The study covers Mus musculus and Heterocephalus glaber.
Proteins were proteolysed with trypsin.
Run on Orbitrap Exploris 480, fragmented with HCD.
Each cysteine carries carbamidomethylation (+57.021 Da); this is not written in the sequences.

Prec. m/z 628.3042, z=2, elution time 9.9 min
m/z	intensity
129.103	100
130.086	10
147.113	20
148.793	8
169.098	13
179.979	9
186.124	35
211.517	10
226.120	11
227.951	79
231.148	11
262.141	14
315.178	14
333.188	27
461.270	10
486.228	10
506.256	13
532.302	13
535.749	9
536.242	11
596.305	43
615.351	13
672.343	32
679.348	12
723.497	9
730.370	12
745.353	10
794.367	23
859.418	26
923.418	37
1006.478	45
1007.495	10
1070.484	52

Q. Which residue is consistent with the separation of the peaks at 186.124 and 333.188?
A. The separation is 147.064, consistent with phenylalanine (F) at residue mass 147.068.

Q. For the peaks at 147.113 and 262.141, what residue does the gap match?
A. The gap comes to 115.028. The residue that fits is aspartate (D), residue mass 115.027.

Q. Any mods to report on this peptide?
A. Yes, oxidation on M6.

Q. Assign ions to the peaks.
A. 129.103 [y1-18], 130.086 [y1-17], 147.113 [y1], 169.098 [b2-17], 186.124 [b2], 262.141 [y2], 315.178 [b3-18], 333.188 [b3], 461.270 [y4], 532.302 [y5], 535.749 [y9(2+)], 596.305 [parent-64(2+)], 679.348 [y6], 730.370 [y7-64], 794.367 [y7], 859.418 [y8-64], 923.418 [b8], 1006.478 [y9-64], 1070.484 [y9]

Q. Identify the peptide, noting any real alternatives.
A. GKFEDM[Oxidation]AKADK, probability 99%

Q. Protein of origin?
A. High mobility group protein B1 (Hmgb1, P63158, Mus musculus), residues 58 to 68 (not unique: other genes encoding it, 4).